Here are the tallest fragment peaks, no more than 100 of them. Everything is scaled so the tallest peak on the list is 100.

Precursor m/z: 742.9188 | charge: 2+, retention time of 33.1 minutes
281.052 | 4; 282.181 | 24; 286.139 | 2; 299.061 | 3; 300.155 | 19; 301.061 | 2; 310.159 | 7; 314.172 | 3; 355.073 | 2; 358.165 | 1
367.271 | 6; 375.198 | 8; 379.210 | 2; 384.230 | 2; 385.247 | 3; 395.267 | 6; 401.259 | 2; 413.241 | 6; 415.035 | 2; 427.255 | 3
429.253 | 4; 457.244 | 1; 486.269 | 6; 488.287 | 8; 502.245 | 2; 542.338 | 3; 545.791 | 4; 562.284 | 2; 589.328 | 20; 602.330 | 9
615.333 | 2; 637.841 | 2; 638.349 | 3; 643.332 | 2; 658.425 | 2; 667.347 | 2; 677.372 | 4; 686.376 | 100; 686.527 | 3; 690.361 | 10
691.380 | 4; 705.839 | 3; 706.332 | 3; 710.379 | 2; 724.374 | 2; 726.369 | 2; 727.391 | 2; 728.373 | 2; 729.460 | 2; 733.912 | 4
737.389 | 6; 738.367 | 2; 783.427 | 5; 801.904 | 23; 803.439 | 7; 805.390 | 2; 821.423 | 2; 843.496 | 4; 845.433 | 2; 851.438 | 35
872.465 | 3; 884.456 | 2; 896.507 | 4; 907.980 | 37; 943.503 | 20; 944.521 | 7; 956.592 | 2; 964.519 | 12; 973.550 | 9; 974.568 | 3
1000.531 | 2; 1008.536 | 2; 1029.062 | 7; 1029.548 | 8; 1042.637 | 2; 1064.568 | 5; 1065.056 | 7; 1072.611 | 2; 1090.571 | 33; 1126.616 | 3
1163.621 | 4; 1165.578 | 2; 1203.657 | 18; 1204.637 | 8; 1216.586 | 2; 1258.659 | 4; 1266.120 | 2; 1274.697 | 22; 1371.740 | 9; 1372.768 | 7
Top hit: IPALFK[Biotin]TIEAR (very likely, 90%)
PTMs: biotinylation on K6 | Elemental formula: C69H113N17O17S | Monoisotopic mass: 1483.8221 Da | Precursor mass error: +0.6 ppm | Matched intensity: 48% | Bonds covered: 8 of 10 | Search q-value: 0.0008 | Neutral mass: 1483.823 Da
Annotated peaks: {"y3+": 375.20, "y4+": 488.29, "y5+": 589.33, "y6+": 943.50, "y7+": 1090.57, "y7++": 545.79, "y8+": 1203.66, "y8++": 602.33, "y9+": 1274.70, "y9++": 637.84, "y10+": 1371.74, "y10++": 686.38, "b3+": 282.18, "b4+": 395.27, "b5+": 542.34, "b6+": 896.51, "y10-H2O++": 677.37, "a4+": 367.27, "precursor-H2O++": 733.91, "int(IEA)": 314.17, "int(FK[Biotin])": 502.25, "int(LFK[Biotin])": 615.33, "int(PALFK[Biotin])": 783.43}

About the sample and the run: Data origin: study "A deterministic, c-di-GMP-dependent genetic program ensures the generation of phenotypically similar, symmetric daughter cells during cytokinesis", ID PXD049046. The sample was obtained from Myxococcus xanthus. Experimental condition: material: cells; treatment: biotin 100 µM and cephalexin 35 µg/ml; time: 4 h; medium: 1% CTT liquid medium; extract: streptavidin enrichment of biotinylated proteins, on-bead tryptic digest. The protease used was trypsin. Spectra were acquired by HCD fragmentation; the instrument was Orbitrap Exploris 480.